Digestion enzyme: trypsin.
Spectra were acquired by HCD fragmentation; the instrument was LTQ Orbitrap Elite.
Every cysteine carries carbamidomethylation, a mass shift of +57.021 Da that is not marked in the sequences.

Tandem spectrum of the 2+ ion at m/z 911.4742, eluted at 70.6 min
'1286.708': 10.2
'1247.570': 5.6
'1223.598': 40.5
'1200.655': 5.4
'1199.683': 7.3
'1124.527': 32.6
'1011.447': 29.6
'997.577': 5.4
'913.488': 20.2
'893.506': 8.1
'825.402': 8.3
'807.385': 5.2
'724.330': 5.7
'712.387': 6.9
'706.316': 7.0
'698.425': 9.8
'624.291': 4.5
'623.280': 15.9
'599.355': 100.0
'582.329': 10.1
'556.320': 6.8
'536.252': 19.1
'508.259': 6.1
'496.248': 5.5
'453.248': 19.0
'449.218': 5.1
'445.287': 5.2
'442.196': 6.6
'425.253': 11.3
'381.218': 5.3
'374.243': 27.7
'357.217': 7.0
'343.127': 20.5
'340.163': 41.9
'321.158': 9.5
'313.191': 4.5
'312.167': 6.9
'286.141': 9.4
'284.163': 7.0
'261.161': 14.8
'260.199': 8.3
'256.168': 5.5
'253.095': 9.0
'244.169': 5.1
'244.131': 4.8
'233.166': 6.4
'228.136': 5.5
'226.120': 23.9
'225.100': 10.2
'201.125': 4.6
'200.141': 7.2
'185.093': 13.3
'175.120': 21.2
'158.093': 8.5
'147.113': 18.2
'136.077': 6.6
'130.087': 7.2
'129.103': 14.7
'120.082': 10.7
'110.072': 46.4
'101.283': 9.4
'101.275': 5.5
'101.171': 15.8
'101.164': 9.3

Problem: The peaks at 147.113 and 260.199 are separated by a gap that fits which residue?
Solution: A gap of 113.086 fits leucine or isoleucine (L/I), residue mass 113.084.

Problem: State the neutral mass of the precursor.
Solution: 1820.934 Da = 2 × (m/z − 1.00728).

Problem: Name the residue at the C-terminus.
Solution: Residue: lysine (K).

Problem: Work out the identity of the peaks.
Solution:
* 147.11 = y1 +K
* 260.20 = y2 +I
* 374.24 = y3 +N
* 599.36 = y5 +PQ
* 698.43 = y6 +V
* 997.58 = y9 +GEI
* 1199.68 = y11 +TT
* 1286.71 = y12 +S
* 712.39 = y13^2 +H
* 185.09 = b2 +[+42.0106]-AA
* 284.16 = b3 +V
* 536.25 = b5 +DH
* 623.28 = b6 +S
* 724.33 = b7 +T
* 1011.45 = b10 +TGE
* 1124.53 = b11 +I
* 1223.60 = b12 +V
* 129.10 = y1-18
* 130.09 = y1-17
* 357.22 = y3-17
* 582.33 = y5-17
* 706.32 = b7-18
* 256.17 = a3
* 508.26 = a5
* 200.14 = internal NI-28
* 225.10 = internal HS
* 226.12 = internal PQ
* 228.14 = internal NI
* 253.10 = internal DH
* 286.14 = internal AVD
* 340.16 = internal PQN
* 453.25 = internal PQNI
* 110.07 = H immonium

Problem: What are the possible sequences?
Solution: [+42.0106]-AAVDHSTTGEIVPQNIK (99%)

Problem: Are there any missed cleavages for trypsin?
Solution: No missed cleavages.